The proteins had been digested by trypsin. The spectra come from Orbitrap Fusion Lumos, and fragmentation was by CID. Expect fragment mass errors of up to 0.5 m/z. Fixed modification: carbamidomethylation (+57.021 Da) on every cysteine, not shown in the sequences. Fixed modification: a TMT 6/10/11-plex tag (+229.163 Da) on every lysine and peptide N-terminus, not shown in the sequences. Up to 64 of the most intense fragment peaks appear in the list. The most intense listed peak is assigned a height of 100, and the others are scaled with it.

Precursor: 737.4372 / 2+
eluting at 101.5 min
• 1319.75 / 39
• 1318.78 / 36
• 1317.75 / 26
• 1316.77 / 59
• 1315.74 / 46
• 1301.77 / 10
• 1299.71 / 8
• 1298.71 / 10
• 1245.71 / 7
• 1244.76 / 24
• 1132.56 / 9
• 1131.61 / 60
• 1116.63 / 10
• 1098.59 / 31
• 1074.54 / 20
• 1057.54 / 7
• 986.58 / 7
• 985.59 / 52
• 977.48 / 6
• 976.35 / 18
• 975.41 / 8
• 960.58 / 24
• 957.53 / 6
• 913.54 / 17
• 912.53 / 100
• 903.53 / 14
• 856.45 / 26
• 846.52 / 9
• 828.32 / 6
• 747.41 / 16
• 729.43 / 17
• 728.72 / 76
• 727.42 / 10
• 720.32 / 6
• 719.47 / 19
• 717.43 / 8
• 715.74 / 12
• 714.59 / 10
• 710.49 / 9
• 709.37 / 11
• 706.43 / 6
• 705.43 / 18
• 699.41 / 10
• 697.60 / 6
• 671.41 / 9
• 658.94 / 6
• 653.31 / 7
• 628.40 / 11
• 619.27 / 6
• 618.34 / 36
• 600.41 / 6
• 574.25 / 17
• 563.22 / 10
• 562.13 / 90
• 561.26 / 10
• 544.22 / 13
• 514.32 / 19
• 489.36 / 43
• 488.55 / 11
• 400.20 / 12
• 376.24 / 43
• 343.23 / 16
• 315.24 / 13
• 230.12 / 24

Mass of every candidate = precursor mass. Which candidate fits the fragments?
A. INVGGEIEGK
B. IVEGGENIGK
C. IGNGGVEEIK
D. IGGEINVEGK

(C)

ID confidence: near certain, 99%
Explained peaks: 315.24 a1 | 343.23 b1 | 376.24 y1 | 400.20 b2 | 489.36 y2 | 514.32 b3 | 618.34 y3 | 619.27 y3 isotope | 628.40 b5 | 699.41 a6 | 709.37 b6-H2O | 727.42 b6 | 728.72 precursor-H2O++ | 747.41 y4 | 846.52 y5 | 856.45 b7 | 903.53 y6 | 957.53 a8 | 960.58 y7 | 985.59 b8 | 986.58 b8 isotope | 1057.54 y8-NH3 | 1074.54 y8 | 1098.59 b9 | 1131.61 y9 | 1132.56 y9 isotope